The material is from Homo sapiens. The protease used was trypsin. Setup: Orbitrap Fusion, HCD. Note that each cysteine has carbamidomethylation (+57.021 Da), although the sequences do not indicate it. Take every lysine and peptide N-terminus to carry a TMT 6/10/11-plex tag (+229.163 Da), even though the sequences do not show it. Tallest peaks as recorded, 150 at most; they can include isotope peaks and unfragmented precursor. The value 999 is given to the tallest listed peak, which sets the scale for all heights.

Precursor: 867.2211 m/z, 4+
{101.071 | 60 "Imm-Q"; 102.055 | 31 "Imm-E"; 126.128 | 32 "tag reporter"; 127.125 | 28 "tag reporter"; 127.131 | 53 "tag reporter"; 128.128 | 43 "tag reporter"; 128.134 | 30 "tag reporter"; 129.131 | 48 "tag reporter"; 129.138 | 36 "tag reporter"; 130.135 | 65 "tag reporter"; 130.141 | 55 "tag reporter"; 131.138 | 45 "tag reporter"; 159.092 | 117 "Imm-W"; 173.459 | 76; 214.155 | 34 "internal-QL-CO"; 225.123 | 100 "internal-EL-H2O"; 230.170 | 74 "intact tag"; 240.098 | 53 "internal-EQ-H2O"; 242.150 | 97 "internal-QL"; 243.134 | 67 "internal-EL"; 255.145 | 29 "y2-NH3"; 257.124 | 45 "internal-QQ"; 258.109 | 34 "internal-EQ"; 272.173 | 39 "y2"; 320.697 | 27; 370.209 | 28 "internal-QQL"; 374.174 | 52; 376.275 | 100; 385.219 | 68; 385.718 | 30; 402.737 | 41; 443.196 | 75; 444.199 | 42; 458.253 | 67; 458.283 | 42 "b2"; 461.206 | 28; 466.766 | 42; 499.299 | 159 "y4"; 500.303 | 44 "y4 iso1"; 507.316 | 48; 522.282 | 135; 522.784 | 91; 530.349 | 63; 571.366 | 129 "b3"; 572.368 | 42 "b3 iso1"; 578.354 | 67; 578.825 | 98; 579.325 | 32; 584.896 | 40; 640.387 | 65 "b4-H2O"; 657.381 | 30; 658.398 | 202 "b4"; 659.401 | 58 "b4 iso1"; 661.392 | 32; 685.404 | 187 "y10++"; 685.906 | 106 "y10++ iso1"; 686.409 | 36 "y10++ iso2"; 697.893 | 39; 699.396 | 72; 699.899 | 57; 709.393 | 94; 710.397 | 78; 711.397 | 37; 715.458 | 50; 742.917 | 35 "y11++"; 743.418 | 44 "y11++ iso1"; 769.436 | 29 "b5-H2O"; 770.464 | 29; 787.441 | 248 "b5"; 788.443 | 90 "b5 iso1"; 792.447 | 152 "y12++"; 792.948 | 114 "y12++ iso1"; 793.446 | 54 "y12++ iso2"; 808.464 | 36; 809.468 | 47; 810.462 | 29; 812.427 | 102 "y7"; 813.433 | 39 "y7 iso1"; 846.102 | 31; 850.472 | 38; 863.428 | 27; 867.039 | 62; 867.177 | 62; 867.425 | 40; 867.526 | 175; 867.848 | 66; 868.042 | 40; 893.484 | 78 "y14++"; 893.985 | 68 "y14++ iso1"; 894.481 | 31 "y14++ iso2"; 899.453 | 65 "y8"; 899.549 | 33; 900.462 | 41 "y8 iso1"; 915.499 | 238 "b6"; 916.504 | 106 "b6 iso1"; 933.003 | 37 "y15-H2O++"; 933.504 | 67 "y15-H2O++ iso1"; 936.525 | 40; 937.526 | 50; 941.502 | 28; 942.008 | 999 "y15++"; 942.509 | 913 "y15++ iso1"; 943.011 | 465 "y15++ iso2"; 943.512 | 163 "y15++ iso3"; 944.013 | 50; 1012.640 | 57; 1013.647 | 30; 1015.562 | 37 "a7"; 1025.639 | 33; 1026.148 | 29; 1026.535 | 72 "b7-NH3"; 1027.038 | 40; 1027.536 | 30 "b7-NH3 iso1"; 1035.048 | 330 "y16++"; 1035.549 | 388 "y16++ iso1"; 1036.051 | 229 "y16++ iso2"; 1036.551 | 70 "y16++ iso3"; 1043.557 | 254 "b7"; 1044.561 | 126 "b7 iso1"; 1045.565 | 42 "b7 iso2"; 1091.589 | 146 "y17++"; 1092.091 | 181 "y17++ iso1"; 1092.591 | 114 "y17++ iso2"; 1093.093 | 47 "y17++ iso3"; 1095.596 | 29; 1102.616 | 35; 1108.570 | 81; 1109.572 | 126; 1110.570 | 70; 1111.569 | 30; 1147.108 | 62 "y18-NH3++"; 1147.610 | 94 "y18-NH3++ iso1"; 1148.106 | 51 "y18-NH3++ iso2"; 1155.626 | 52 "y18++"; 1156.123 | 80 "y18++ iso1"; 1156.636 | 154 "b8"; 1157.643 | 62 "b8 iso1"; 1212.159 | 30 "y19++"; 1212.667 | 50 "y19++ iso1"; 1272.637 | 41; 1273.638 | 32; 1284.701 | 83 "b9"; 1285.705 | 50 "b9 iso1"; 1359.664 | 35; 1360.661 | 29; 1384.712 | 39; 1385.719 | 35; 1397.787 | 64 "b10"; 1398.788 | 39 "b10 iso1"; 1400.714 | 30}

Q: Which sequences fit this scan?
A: VELSEQQLQLWPSDVDKLSPTDNLPR (very high)

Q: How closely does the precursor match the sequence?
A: The expected m/z is 867.2212, making the error -0.1 ppm.